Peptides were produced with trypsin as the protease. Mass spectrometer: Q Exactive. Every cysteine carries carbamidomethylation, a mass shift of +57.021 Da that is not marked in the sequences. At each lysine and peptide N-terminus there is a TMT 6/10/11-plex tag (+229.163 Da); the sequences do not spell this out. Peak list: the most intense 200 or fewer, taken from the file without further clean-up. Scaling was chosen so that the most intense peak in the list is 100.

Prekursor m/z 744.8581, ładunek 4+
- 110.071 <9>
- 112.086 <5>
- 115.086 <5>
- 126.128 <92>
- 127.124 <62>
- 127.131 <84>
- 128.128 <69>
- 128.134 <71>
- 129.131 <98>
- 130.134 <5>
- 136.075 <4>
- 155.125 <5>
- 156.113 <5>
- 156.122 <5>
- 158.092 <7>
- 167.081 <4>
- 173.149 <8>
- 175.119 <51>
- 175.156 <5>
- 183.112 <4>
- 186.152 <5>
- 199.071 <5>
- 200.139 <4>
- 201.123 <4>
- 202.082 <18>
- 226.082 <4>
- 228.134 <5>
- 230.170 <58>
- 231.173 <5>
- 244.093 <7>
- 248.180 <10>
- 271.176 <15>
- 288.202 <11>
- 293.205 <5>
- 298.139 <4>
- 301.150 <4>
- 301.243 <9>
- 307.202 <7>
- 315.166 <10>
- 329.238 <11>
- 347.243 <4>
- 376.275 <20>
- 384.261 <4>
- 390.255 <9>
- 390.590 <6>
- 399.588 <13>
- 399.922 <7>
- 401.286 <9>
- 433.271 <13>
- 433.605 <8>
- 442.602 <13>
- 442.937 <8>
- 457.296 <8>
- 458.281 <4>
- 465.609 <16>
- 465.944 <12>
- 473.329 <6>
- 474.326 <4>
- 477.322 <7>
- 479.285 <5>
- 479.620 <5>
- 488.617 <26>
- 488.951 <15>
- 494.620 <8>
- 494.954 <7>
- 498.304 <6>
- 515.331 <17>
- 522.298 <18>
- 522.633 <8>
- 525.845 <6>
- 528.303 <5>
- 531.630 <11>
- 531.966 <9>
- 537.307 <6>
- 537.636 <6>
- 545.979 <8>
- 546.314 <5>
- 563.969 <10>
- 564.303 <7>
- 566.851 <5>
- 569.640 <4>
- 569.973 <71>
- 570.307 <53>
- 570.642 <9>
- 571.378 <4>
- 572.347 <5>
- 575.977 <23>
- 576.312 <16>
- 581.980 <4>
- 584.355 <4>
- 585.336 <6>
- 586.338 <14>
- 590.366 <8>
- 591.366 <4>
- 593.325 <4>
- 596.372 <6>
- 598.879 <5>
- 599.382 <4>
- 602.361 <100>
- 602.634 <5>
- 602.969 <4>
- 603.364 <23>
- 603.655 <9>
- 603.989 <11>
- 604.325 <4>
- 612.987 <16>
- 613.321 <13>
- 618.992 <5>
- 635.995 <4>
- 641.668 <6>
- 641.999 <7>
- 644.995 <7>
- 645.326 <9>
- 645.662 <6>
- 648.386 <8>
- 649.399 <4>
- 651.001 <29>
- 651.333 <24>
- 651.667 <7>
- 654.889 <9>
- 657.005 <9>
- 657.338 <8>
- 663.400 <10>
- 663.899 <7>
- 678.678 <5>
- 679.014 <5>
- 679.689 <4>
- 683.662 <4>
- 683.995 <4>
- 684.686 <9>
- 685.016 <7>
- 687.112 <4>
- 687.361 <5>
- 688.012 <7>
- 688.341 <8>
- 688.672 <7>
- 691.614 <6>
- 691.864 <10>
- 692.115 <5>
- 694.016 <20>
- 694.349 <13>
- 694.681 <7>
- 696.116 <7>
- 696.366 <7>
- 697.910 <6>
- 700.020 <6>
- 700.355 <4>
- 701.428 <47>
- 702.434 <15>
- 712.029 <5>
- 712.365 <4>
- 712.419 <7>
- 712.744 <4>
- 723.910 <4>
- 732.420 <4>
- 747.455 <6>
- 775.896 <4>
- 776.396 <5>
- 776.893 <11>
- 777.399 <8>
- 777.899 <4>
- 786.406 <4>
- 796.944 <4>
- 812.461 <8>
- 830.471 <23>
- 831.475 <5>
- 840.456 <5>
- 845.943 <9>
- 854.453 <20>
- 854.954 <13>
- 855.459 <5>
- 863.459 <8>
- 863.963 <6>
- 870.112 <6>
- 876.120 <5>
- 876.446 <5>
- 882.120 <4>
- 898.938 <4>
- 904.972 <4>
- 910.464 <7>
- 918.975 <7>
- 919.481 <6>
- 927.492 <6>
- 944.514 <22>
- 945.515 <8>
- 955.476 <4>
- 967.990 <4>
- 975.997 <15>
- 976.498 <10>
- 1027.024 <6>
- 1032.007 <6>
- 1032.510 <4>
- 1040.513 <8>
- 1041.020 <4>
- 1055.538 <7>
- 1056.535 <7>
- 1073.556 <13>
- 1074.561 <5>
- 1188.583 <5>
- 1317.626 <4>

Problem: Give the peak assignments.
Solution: 112.086 (Imm-R-NH3), 126.128 (tag reporter), 127.124 (tag reporter), 127.131 (tag reporter), 128.128 (tag reporter), 128.134 (tag reporter), 129.131 (tag reporter), 130.134 (tag reporter), 158.092 (y1-NH3), 175.119 (y1), 230.170 (tag ion), 231.173 (tag ion M+1), 271.176 (y2-NH3), 288.202 (y2), 301.150 (VSN internal), 301.243 (a1), 307.202 (b3 2+), 315.166 (SNI internal), 329.238 (b1), 384.261 (y3-NH3), 399.588 (b6 3+), 399.922 (b6 3+ M+1), 401.286 (y3), 442.602 (b7 3+), 442.937 (b7 3+ M+1), 457.296 (b2), 498.304 (y4-NH3), 515.331 (y4), 525.845 (b5-NH3 2+), 584.355 (y5-H2O), 585.336 (y5-NH3), 590.366 (b6-NH3 2+), 596.372 (b3-NH3), 598.879 (b6 2+), 599.382 (b6 2+ M+1), 602.361 (y5), 603.364 (y5 M+1), 654.889 (b7-NH3 2+), 663.400 (b7 2+), 663.899 (b7 2+ M+1), 697.910 (b8-H3PO4 2+), 701.428 (y6), 702.434 (y6 M+1), 812.461 (y7-H2O), 830.471 (y7), 831.475 (y7 M+1), 927.492 (y8-NH3), 944.514 (y8), 945.515 (y8 M+1), 1055.538 (y9-H2O), 1056.535 (y9-NH3), 1073.556 (y9), 1074.561 (y9 M+1), 1188.583 (y10), 1317.626 (y11)

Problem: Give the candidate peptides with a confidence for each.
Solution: VQRPKEES[Phospho]S[Phospho]EDENEVSNILR [very high, 99%]

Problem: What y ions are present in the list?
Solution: y1, y2, y3, y4, y5, y6, y7, y8, y9, y10 and y11.

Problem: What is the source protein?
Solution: OTU domain-containing protein 4 (OTUD4, Q01804), residues 1016 to 1035.

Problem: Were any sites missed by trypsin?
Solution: 1, C-terminal to K5.

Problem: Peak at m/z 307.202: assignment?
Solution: Identity of m/z 307.202: b3 2+ - the first 3 residues (VQR), charge 2+.